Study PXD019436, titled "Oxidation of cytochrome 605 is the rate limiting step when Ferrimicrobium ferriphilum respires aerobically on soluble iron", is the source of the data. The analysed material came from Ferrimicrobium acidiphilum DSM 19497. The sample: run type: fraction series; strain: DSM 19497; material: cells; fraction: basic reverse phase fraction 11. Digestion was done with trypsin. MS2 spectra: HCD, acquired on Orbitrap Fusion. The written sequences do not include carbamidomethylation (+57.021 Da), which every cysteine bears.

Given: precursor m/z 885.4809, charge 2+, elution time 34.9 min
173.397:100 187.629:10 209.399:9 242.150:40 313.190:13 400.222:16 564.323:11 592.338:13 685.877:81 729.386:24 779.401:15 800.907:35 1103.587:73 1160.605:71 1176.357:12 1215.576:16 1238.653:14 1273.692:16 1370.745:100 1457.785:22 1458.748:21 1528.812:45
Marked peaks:
b2	242.150
b3	313.190
b4	400.222
y12²⁺	685.877
y13²⁺	729.386
y6	779.401
y9	1103.587
y10	1160.605
y11	1273.692
y12	1370.745
y13	1457.785
y14	1528.812
Peptide call: LQASPLGPNLEVVNYR (confidence 0.90)
Modified residues: none | Chemical formula: C79H128N22O24 | Backbone bonds with an ion: 7 of 15 | Observed mass: 1768.947 Da | Order not shown by the fragments: L1-Q2, P8-L10, E11-R16